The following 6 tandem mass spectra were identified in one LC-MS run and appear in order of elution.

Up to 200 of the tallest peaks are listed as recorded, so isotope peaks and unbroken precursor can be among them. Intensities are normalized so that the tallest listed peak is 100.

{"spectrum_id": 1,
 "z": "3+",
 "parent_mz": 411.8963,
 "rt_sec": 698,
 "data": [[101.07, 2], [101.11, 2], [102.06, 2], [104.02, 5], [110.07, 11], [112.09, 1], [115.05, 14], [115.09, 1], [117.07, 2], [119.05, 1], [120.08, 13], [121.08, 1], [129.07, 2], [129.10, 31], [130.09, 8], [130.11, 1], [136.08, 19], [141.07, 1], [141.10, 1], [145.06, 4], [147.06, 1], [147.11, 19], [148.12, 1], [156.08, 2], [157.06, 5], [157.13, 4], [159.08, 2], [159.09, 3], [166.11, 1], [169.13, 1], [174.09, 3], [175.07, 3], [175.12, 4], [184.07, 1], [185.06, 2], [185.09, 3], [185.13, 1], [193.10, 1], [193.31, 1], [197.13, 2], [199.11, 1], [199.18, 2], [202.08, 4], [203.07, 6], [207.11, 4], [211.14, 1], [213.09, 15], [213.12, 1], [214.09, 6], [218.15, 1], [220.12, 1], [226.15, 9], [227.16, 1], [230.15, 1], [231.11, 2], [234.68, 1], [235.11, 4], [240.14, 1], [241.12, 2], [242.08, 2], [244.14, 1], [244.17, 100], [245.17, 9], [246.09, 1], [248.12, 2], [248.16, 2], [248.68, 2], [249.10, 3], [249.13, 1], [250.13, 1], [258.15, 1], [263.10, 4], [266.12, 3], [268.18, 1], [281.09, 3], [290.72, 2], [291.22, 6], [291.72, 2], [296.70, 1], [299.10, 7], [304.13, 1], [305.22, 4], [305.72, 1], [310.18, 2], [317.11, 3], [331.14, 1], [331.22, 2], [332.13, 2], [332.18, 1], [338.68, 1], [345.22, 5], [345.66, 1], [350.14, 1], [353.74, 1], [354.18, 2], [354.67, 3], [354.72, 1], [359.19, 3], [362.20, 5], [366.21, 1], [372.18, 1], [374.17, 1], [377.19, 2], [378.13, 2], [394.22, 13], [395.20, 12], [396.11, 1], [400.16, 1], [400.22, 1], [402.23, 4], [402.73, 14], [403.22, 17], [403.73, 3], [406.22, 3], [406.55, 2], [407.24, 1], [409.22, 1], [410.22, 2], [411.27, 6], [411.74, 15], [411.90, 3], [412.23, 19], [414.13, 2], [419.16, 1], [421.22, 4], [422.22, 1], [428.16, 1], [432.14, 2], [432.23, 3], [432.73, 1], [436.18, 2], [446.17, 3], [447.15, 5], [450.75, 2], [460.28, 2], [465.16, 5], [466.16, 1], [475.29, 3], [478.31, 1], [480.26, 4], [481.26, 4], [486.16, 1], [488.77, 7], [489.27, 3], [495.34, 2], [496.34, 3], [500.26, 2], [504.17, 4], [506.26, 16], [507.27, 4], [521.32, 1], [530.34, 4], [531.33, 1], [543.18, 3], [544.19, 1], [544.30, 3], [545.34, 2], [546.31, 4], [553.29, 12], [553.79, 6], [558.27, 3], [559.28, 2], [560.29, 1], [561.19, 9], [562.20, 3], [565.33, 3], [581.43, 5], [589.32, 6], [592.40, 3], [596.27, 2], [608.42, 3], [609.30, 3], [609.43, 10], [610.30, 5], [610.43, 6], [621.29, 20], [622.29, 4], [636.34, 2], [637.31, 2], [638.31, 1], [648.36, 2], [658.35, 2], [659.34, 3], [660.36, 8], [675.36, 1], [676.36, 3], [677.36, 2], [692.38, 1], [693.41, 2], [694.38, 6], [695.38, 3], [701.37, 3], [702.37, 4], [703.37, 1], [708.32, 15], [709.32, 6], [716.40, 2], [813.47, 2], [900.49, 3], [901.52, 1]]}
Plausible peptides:
#1 HPVSPWGKPTK - 0.90
Monoisotopic mass: 1232.6666 Da | Bonds covered: 8 of 10 | Neutral mass: 1232.667 Da
Assignments: 147.11 y1, 248.16 y2, 345.22 y3, 530.34 y5, 716.40 y6, 813.47 y7, 407.24 y7²⁺, 900.49 y8, 450.75 y8²⁺, 366.21 y10³⁺, 421.22 b4, 544.30 b10²⁺, 129.10 y1-H2O, 130.09 y1-NH3, 230.15 y2-H2O, 403.22 b4-H2O, 500.26 b5-H2O, 406.22 precursor-NH3³⁺, 411.90 precursor³⁺, 101.11 immonium K, 110.07 immonium H, 159.09 immonium W, 130.11 y1-H2O isotope, 148.12 y1 isotope, 406.55 precursor-NH3³⁺ isotope
Probably co-isolated: GGSDFDPK, 2+, precursor 411.69. Ions: 115.05 b2, 202.08 b3, 244.17 y2, 317.11 b4, 359.19 y3, 506.26 y4, 621.29 y5, 708.32 y6

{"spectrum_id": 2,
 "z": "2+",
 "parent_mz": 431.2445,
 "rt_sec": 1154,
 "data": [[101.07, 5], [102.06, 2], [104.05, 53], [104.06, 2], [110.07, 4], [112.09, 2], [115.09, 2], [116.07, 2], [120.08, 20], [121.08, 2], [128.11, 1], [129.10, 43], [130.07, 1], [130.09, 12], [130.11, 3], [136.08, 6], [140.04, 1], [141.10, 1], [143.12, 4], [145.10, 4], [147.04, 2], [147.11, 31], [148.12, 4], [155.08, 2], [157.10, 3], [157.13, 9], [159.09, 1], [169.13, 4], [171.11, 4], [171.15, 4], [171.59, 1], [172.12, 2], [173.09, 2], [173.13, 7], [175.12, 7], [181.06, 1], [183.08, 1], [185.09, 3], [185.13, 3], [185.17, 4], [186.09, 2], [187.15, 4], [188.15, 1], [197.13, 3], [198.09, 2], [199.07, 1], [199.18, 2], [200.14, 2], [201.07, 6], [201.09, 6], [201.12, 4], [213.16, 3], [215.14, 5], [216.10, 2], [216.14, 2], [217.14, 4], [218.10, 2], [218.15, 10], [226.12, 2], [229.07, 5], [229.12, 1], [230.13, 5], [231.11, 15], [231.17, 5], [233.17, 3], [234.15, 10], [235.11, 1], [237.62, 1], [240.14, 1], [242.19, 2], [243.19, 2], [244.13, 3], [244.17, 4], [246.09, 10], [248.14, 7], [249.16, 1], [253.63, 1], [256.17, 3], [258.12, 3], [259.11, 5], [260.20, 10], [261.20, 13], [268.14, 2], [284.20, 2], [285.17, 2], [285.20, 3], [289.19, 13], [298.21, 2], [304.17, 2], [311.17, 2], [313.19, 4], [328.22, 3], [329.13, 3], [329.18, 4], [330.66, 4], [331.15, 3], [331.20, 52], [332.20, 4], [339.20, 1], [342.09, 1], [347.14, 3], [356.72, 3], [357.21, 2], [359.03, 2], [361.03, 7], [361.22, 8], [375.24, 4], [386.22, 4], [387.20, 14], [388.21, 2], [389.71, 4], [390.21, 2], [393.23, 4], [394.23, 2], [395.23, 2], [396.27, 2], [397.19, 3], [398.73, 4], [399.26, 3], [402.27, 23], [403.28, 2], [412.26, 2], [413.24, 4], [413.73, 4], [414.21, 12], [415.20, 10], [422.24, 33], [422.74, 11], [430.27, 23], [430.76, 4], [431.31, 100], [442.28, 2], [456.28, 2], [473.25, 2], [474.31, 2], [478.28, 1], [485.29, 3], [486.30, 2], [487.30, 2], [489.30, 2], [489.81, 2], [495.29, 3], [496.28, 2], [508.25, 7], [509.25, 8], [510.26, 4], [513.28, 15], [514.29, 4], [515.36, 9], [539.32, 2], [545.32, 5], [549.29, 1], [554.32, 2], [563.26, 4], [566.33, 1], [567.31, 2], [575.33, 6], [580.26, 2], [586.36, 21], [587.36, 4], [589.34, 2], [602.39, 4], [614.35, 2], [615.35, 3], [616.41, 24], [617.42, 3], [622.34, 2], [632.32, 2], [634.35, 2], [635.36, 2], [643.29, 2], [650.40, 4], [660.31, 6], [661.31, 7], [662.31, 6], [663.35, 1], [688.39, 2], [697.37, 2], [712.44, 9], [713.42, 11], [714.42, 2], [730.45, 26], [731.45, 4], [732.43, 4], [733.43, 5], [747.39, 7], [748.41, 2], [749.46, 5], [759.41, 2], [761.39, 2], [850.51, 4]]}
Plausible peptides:
#1 MNTILAAK - 0.90
Monoisotopic mass: 860.4790 Da | Bonds covered: 7 of 7 | Neutral mass: 860.474 Da
Assignments: 147.11 y1, 218.15 y2, 289.19 y3, 402.27 y4, 515.36 y5, 730.45 y7, 246.09 b2, 347.14 b3, 129.10 y1-H2O, 130.09 y1-NH3, 200.14 y2-H2O, 201.12 y2-NH3, 712.44 y7-H2O, 713.42 y7-NH3, 356.72 y7-H2O²⁺, 357.21 y7-NH3²⁺, 229.07 b2-NH3, 329.13 b3-H2O, 697.37 b7-H2O, 218.10 a2, 422.24 precursor-H2O²⁺, 256.17 int(LAA), 298.21 int(ILA), 311.17 int(NTI-H2O), 328.22 int(TIL), 329.18 int(NTI), 399.26 int(TILA), 104.05 immonium M, 130.11 y1-H2O isotope, 148.12 y1 isotope, 422.74 precursor-H2O²⁺ isotope, 731.45 y7 isotope

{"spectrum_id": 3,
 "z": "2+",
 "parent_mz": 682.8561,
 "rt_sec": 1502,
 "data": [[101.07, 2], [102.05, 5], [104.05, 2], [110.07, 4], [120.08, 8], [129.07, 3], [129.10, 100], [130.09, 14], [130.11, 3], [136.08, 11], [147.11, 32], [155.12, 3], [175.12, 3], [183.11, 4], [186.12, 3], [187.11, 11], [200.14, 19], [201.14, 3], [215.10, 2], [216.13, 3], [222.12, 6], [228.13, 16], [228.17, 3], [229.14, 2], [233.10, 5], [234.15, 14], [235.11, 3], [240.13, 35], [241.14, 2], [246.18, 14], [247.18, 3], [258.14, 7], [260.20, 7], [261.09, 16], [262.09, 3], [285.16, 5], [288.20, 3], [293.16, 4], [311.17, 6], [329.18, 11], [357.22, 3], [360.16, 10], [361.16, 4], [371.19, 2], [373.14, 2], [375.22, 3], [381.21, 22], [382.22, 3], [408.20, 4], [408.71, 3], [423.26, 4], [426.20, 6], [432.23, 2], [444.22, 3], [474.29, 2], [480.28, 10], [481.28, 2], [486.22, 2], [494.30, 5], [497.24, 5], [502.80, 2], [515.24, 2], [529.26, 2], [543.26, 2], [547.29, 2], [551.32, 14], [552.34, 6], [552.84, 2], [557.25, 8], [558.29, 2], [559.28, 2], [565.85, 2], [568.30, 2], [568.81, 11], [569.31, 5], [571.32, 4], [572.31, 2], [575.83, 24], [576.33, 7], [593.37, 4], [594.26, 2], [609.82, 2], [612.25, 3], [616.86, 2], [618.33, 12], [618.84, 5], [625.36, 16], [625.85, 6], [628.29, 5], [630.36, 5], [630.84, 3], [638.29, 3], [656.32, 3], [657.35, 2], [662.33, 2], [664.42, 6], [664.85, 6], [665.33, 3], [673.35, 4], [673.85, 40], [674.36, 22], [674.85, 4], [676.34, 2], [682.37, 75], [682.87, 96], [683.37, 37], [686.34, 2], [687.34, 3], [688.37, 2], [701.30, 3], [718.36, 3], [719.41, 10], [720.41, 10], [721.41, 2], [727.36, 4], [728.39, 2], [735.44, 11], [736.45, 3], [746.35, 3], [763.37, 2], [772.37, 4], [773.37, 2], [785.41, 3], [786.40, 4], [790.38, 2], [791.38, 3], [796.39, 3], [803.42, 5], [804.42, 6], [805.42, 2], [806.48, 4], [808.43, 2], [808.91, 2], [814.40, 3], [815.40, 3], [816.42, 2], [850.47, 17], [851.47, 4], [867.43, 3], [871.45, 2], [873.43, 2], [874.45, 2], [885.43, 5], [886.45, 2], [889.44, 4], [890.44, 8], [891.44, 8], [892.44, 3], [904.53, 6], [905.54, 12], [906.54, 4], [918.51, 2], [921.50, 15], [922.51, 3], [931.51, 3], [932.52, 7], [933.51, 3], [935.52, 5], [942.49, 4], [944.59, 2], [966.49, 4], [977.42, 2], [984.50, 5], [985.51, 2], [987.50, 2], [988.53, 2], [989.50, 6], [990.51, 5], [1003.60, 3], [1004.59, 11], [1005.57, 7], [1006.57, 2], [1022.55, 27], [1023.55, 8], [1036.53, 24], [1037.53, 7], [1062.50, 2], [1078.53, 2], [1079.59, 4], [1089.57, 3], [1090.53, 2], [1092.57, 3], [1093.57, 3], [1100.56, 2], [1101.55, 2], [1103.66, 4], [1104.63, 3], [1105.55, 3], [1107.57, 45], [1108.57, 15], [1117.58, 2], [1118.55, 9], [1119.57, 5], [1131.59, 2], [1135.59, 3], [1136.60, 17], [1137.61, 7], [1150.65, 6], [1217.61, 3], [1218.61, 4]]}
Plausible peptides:
#1 EKADADAIAVFSK - 0.99
Monoisotopic mass: 1363.6983 Da | Bonds covered: 11 of 12 | Neutral mass: 1363.698 Da
Assignments: 147.11 y1, 234.15 y2, 381.21 y3, 480.28 y4, 551.32 y5, 735.44 y7, 850.47 y8, 921.50 y9, 1036.53 y10, 1107.57 y11, 618.33 y12²⁺, 258.14 b2, 329.18 b3, 515.24 b5, 814.40 b8, 885.43 b9, 984.50 b10, 1218.61 b12, 129.10 y1-H2O, 130.09 y1-NH3, 216.13 y2-H2O, 1089.57 y11-H2O, 609.82 y12-NH3²⁺, 240.13 b2-H2O, 311.17 b3-H2O, 426.20 b4-H2O, 497.24 b5-H2O, 867.43 b9-H2O, 966.49 b10-H2O, 102.05 a1, 786.40 a8, 673.85 precursor-H2O²⁺, 200.14 int(KA), 235.11 int(FS), 371.19 int(ADAI), 373.14 int(ADAD), 120.08 immonium F, 130.11 y1-H2O isotope, 201.14 int(KA) isotope, 241.14 b2-H2O isotope, 382.22 y3 isotope, 618.84 y12²⁺ isotope, 674.36 precursor-H2O²⁺ isotope, 736.45 y7 isotope, 815.40 b8 isotope, 851.47 y8 isotope, 922.51 y9 isotope, 985.51 b10 isotope, 1037.53 y10 isotope, 1108.57 y11 isotope

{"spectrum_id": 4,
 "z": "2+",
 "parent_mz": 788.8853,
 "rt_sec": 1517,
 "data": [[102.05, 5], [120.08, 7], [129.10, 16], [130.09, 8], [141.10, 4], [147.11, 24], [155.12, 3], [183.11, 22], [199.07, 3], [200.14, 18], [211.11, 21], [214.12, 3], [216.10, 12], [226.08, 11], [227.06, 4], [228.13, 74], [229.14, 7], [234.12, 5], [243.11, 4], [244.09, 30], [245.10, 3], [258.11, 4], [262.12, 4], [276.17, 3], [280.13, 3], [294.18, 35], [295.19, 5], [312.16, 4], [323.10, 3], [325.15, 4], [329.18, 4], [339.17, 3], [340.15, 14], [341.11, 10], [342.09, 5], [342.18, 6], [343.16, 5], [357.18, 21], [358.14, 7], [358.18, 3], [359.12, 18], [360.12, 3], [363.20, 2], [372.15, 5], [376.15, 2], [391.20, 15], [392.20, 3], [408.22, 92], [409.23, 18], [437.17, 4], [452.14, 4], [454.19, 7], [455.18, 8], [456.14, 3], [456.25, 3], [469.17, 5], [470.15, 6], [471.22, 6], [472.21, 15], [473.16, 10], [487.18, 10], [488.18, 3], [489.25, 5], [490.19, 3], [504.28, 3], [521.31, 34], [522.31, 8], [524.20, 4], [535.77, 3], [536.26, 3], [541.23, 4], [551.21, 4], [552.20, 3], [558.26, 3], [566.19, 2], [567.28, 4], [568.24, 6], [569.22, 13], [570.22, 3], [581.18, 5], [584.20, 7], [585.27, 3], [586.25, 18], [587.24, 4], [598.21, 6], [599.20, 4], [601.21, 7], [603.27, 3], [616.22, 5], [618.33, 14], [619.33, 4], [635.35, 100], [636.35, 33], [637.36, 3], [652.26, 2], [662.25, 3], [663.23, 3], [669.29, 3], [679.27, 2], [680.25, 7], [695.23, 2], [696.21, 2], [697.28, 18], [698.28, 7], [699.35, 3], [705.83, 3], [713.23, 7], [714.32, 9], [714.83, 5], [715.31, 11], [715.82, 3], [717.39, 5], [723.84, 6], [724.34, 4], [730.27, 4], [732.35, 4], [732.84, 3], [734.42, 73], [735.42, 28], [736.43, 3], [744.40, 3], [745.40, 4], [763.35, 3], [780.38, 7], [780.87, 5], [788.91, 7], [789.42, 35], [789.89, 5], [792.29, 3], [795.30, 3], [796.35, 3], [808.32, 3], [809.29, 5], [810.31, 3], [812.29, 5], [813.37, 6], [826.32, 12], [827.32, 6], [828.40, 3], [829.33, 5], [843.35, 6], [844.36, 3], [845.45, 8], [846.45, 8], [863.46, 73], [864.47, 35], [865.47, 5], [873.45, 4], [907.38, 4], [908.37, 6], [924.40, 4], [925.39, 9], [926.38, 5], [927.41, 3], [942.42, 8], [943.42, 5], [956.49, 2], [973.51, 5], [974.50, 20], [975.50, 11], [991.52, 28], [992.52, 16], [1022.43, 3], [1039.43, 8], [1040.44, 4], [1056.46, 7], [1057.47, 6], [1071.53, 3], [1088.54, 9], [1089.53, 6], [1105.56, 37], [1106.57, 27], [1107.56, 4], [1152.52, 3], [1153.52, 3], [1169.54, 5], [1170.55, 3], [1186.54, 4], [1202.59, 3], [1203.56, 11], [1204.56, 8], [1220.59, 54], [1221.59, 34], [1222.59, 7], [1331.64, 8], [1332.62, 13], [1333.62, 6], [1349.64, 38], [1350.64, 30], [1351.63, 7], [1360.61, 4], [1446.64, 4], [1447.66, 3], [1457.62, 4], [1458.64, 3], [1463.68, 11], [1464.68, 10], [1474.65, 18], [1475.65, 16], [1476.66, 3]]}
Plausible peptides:
#1 INEDNQEVNINFK - 0.99
Monoisotopic mass: 1575.7529 Da | Bonds covered: 12 of 12 | Neutral mass: 1575.756 Da
Assignments: 147.11 y1, 294.18 y2, 408.22 y3, 521.31 y4, 635.35 y5, 734.42 y6, 863.46 y7, 991.52 y8, 1105.56 y9, 1220.59 y10, 1349.64 y11, 1463.68 y12, 228.13 b2, 357.18 b3, 472.21 b4, 586.25 b5, 843.35 b7, 942.42 b8, 1056.46 b9, 1169.54 b10, 129.10 y1-H2O, 130.09 y1-NH3, 276.17 y2-H2O, 391.20 y3-NH3, 504.28 y4-NH3, 618.33 y5-NH3, 845.45 y7-H2O, 973.51 y8-H2O, 974.50 y8-NH3, 1088.54 y9-NH3, 1202.59 y10-H2O, 1203.56 y10-NH3, 1331.64 y11-H2O, 1332.62 y11-NH3, 1446.64 y12-NH3, 723.84 y12-NH3²⁺, 211.11 b2-NH3, 339.17 b3-H2O, 340.15 b3-NH3, 454.19 b4-H2O, 455.18 b4-NH3, 568.24 b5-H2O, 569.22 b5-NH3, 697.28 b6-NH3, 826.32 b7-NH3, 924.40 b8-H2O, 925.39 b8-NH3, 1039.43 b9-NH3, 1152.52 b10-NH3, 200.14 a2, 329.18 a3, 558.26 a5, 780.38 precursor-NH3²⁺, 214.12 int(VN), 216.10 int(NE-CO), 226.08 int(NE-H2O), 234.12 int(NF-CO), 243.11 int(NQ), 244.09 int(NE), 258.11 int(QE), 262.12 int(NF), 325.15 int(EVN-H2O), 341.11 int(NED-H2O), 342.18 int(NIN), 343.16 int(EVN), 358.14 int(DNQ), 359.12 int(NED), 372.15 int(NQE), 471.22 int(NQEV), 487.18 int(EDNQ), 489.25 int(NINF), 102.05 immonium E, 120.08 immonium F, 229.14 b2 isotope, 245.10 int(NE) isotope, 295.19 y2 isotope, 358.18 b3 isotope, 360.12 int(NED) isotope, 392.20 y3-NH3 isotope, 409.23 y3 isotope, 488.18 int(EDNQ) isotope, 522.31 y4 isotope, 619.33 y5-NH3 isotope, 636.35 y5 isotope, 637.36 y5 2nd isotope, 698.28 b6-NH3 isotope, 735.42 y6 isotope, 736.43 y6 2nd isotope, 780.87 precursor-NH3²⁺ isotope, 827.32 b7-NH3 isotope, 864.47 y7 isotope, 865.47 y7 2nd isotope, 943.42 b8 isotope, 975.50 y8-NH3 isotope, 992.52 y8 isotope, 1040.44 b9-NH3 isotope, 1057.47 b9 isotope, 1106.57 y9 isotope, 1107.56 y9 2nd isotope, 1153.52 b10-NH3 isotope, 1204.56 y10-NH3 isotope, 1221.59 y10 isotope, 1222.59 y10 2nd isotope, 1333.62 y11-NH3 isotope, 1350.64 y11 isotope, 1351.63 y11 2nd isotope, 1464.68 y12 isotope

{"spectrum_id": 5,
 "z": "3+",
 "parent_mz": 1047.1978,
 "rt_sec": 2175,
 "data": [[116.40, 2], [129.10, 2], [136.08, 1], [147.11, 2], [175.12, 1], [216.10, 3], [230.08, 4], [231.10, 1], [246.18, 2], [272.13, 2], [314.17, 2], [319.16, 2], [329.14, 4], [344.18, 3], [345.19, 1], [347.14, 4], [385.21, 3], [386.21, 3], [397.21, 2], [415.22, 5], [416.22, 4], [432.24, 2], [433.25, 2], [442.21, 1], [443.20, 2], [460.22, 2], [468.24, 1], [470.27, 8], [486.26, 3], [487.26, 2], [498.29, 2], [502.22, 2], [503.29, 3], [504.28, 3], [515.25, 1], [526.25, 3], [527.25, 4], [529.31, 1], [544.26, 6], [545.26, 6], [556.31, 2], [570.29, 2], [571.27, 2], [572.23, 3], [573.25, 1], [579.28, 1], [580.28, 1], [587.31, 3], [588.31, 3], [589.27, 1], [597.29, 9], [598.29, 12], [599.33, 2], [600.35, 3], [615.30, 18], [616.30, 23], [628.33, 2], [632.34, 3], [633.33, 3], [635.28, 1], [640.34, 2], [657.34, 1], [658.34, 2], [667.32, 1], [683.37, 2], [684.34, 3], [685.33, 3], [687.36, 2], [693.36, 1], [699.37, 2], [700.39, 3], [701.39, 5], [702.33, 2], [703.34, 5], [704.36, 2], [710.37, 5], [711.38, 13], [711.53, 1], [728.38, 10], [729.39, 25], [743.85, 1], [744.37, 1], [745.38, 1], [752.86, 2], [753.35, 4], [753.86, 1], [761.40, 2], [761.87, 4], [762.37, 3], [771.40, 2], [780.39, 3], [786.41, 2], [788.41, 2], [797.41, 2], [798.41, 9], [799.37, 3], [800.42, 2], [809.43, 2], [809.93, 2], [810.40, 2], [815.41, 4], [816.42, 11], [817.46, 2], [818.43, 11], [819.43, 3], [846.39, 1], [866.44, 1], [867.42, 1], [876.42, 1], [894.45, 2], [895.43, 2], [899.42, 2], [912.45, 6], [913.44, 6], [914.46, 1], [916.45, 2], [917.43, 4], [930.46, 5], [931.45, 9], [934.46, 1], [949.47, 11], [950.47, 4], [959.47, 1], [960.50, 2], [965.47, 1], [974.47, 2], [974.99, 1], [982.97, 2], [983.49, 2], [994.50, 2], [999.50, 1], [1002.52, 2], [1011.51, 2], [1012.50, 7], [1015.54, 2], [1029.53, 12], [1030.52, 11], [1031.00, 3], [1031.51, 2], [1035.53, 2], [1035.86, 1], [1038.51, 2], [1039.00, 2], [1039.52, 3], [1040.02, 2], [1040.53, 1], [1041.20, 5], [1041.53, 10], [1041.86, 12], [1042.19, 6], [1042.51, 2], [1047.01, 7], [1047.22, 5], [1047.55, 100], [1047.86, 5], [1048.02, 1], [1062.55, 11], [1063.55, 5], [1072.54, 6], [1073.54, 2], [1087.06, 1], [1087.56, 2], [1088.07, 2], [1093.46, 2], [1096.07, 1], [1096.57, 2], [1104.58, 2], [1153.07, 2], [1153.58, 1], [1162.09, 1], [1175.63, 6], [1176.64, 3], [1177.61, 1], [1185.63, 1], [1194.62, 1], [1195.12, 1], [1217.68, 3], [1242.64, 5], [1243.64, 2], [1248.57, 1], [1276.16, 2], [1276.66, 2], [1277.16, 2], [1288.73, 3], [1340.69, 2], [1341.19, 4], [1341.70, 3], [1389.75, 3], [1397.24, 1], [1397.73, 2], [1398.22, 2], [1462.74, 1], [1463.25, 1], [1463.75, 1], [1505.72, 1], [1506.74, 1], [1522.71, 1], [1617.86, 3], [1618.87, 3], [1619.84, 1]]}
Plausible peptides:
#1 QSMIEYEQKQKEPMTLLLMGEEGTVVK - 0.99
Monoisotopic mass: 3138.5651 Da | Bonds covered: 15 of 26 | Neutral mass: 3138.572 Da
Assignments: 147.11 y1, 246.18 y2, 761.40 y7, 818.43 y8, 949.47 y9, 1062.55 y10, 1175.63 y11, 1288.73 y12, 1617.86 y15, 809.43 y15²⁺, 1194.62 y21²⁺, 1276.16 y22²⁺, 1340.69 y23²⁺, 1397.24 y24²⁺, 1462.74 y25²⁺, 216.10 b2, 347.14 b3, 460.22 b4, 589.27 b5, 1522.71 b12, 761.87 b12²⁺, 810.40 b13²⁺, 982.97 b16²⁺, 1039.52 b17²⁺, 1096.07 b18²⁺, 129.10 y1-H2O, 800.42 y8-H2O, 931.45 y9-H2O, 1185.63 y21-H2O²⁺, 442.21 b4-H2O, 443.20 b4-NH3, 572.23 b5-NH3, 1248.57 b10-NH3, 752.86 b12-H2O²⁺, 753.35 b12-NH3²⁺, 917.43 b15-H2O²⁺, 974.47 b16-NH3²⁺, 1030.52 b17-H2O²⁺, 1031.00 b17-NH3²⁺, 1087.06 b18-H2O²⁺, 1153.07 b19-NH3²⁺, 1041.20 precursor-H2O³⁺, 1041.53 precursor-NH3³⁺, 136.08 immonium Y, 753.86 b12-NH3²⁺ isotope, 762.37 b12²⁺ isotope, 809.93 y15²⁺ isotope, 819.43 y8 isotope, 950.47 y9 isotope, 1040.02 b17²⁺ isotope, 1040.53 b17²⁺ 2nd isotope, 1041.86 precursor-NH3³⁺ isotope, 1042.19 precursor-NH3³⁺ 2nd isotope, 1063.55 y10 isotope, 1087.56 b18-H2O²⁺ isotope, 1088.07 b18-H2O²⁺ 2nd isotope, 1096.57 b18²⁺ isotope, 1176.64 y11 isotope, 1195.12 y21²⁺ isotope, 1276.66 y22²⁺ isotope, 1277.16 y22²⁺ 2nd isotope, 1341.19 y23²⁺ isotope, 1341.70 y23²⁺ 2nd isotope, 1397.73 y24²⁺ isotope, 1463.25 y25²⁺ isotope, 1463.75 y25²⁺ 2nd isotope, 1618.87 y15 isotope

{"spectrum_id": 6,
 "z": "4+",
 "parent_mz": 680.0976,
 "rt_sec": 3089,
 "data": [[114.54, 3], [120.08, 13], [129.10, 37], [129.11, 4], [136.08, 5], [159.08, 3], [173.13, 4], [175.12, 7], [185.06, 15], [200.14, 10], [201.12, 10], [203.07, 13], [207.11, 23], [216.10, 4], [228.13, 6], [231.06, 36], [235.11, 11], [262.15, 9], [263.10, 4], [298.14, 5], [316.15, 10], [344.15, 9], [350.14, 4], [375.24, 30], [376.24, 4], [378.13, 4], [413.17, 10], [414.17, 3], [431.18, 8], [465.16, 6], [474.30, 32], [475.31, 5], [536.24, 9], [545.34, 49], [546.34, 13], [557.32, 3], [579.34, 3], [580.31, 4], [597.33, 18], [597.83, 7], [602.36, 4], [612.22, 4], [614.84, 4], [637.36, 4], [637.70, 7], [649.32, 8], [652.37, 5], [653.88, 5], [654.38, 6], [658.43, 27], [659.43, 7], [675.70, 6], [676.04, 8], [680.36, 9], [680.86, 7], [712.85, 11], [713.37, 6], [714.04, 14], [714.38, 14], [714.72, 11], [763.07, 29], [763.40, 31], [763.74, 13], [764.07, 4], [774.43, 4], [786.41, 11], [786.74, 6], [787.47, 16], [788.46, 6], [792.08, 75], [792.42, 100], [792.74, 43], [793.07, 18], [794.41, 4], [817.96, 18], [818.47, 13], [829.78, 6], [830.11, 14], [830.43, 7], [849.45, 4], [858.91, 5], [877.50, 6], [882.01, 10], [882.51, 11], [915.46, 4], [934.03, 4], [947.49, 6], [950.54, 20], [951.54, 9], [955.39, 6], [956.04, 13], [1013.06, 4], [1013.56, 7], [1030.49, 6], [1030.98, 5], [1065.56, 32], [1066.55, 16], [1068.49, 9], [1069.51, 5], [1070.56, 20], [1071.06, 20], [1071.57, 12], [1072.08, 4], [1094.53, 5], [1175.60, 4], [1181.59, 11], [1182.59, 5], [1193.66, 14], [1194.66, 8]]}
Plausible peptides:
#1 DDISFDDFKSQIIKDYEIAVLSR - 0.99
Monoisotopic mass: 2716.3596 Da | Bonds covered: 20 of 22 | Neutral mass: 2716.361 Da
Assignments: 175.12 y1, 262.15 y2, 375.24 y3, 474.30 y4, 545.34 y5, 658.43 y6, 787.47 y7, 950.54 y8, 1065.56 y9, 1193.66 y10, 597.33 y10²⁺, 653.88 y11²⁺, 774.43 y13²⁺, 817.96 y14²⁺, 882.01 y15²⁺, 637.36 y16³⁺, 1013.06 y17²⁺, 675.70 y17³⁺, 1070.56 y18²⁺, 714.04 y18³⁺, 763.07 y19³⁺, 792.08 y20³⁺, 829.78 y21³⁺, 231.06 b2, 344.15 b3, 431.18 b4, 1030.49 b17²⁺, 413.17 b4-H2O, 203.07 a2, 316.15 a3, 173.13 int(IS-CO), 201.12 int(IS), 207.11 int(SF-CO), 216.10 int(SQ), 235.11 int(SF), 263.10 int(FD), 350.14 int(SFD), 378.13 int(FDD), 465.16 int(SFDD), 536.24 int(KDYE), 120.08 immonium F, 129.11 immonium R, 136.08 immonium Y, 376.24 y3 isotope, 414.17 b4-H2O isotope, 475.31 y4 isotope, 546.34 y5 isotope, 597.83 y10²⁺ isotope, 654.38 y11²⁺ isotope, 659.43 y6 isotope, 676.04 y17³⁺ isotope, 714.38 y18³⁺ isotope, 714.72 y18³⁺ 2nd isotope, 763.40 y19³⁺ isotope, 763.74 y19³⁺ 2nd isotope, 764.07 y19³⁺ 3rd isotope, 792.42 y20³⁺ isotope, 792.74 y20³⁺ 2nd isotope, 830.11 y21³⁺ isotope, 830.43 y21³⁺ 2nd isotope, 882.51 y15²⁺ isotope, 951.54 y8 isotope, 1013.56 y17²⁺ isotope, 1066.55 y9 isotope, 1071.06 y18²⁺ isotope, 1071.57 y18²⁺ 2nd isotope, 1072.08 y18²⁺ 3rd isotope, 1194.66 y10 isotope

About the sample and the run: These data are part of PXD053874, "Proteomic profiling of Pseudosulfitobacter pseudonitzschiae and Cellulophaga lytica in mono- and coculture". The study covers Cellulophaga lytica and Pseudosulfitobacter pseudonitzschiae. Recorded for this sample: material: cells from agar colonies; medium: RMAR agar (1.2% agar). Cleaved with trypsin. Fragmentation by HCD; spectra measured on Orbitrap Exploris 480.